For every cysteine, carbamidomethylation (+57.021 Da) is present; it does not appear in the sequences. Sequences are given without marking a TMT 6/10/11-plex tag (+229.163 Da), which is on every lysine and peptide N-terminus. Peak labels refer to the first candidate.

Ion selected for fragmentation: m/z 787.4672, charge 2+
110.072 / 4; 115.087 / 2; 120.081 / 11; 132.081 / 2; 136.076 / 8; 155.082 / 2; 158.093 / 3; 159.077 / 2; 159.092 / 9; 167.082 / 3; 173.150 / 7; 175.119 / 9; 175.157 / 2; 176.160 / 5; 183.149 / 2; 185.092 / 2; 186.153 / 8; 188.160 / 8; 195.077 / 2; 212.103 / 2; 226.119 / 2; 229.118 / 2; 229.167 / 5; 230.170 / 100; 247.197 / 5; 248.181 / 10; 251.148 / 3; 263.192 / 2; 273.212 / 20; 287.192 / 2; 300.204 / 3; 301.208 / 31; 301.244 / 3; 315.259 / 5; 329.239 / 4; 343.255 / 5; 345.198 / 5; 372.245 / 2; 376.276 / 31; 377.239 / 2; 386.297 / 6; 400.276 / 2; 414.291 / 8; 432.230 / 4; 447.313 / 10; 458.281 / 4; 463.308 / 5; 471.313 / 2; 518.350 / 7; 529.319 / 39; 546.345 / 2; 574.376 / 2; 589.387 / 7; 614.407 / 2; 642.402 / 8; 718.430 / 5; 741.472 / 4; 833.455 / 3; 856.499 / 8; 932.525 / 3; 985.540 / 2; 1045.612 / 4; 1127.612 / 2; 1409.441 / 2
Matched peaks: 376.276 is y1 +K, 447.313 is y2 +A, 518.350 is y3 +A, 589.387 is y4 +A, 718.430 is y5 +E, 833.455 is y6 +D, 932.525 is y7 +V, 1045.612 is y8 +L, 301.208 is b1 +A, 414.291 is b2 +I, 529.319 is b3 +D, 642.402 is b4 +L, 741.472 is b5 +V, 856.499 is b6 +D, 985.540 is b7 +E, 1127.612 is b9 +AA, 273.212 is a1, 386.297 is a2, 614.407 is a4, 229.118 is int(ID), 230.170 is cleaved tag
Match: AIDLVDEAAAK - 0.99
Elemental formula: C64[13C]8H122N14[15N]2O22
Precursor mass error: +4.4 ppm
Bond coverage: 10 of 10
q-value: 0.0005
Measured neutral mass: 1572.920 Da
Residues whose order the peaks leave open: none

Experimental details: The analysed material came from Emiliania huxleyi. Cells sonicated in SDS buffer, FASP/on-filter tryptic digest, TMT labelling, C18 desalting; nanoLC (EASY-nLC 1000, C18, 4 h gradient) on Q Exactive HF. The digest was prepared with trypsin. Note that the data were acquired on Q Exactive HF with HCD fragmentation.